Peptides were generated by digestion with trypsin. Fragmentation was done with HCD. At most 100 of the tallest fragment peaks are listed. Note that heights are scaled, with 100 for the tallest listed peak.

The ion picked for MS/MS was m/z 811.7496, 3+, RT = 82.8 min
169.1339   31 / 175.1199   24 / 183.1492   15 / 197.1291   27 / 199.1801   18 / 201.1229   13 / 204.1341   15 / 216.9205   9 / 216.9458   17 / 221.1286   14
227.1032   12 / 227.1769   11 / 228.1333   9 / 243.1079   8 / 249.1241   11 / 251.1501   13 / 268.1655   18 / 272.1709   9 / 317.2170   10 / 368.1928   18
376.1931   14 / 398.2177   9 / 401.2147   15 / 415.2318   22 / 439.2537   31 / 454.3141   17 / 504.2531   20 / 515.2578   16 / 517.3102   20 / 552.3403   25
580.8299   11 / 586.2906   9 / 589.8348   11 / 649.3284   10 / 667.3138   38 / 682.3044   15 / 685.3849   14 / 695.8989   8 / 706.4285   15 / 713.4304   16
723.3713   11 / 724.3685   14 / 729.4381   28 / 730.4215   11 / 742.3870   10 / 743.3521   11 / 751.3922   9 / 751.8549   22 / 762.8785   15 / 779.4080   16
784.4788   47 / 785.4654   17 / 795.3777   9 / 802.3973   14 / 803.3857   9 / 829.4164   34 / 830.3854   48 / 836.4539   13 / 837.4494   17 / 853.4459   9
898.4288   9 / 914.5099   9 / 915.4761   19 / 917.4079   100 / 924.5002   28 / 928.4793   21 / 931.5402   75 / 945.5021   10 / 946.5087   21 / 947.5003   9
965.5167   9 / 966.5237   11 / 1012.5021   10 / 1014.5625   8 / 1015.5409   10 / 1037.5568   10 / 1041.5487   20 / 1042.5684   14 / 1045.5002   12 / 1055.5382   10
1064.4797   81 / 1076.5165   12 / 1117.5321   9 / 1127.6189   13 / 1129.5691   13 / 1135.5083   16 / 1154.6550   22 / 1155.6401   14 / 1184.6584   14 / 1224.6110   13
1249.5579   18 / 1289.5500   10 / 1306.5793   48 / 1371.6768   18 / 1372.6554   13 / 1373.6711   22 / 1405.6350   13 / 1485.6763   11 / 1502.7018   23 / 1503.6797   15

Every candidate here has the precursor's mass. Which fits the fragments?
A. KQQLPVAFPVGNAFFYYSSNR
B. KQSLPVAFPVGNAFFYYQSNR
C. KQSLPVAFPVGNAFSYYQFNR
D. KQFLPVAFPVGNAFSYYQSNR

Option D.

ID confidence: almost certain
Peaks accounted for: 175.1199 [y1+], 376.1931 [y3+], 504.2531 [y4+], 667.3138 [y5+], 830.3854 [y6+], 917.4079 [y7+], 1064.4797 [y8+], 1135.5083 [y9+], 1249.5579 [y10+], 1306.5793 [y11+], 1405.6350 [y12+], 1502.7018 [y13+], 751.8549 [y13++], 517.3102 [b4+], 713.4304 [b6+], 784.4788 [b7+], 931.5402 [b8+], 685.3849 [b13++], 1289.5500 [y11-NH3+], 1485.6763 [y13-NH3+], 743.3521 [y13-NH3++], 914.5099 [b8-NH3+], 243.1079 [int(GNA)], 268.1655 [int(PVA)], 368.1928 [int(PVGN)], 415.2318 [int(PVAF)]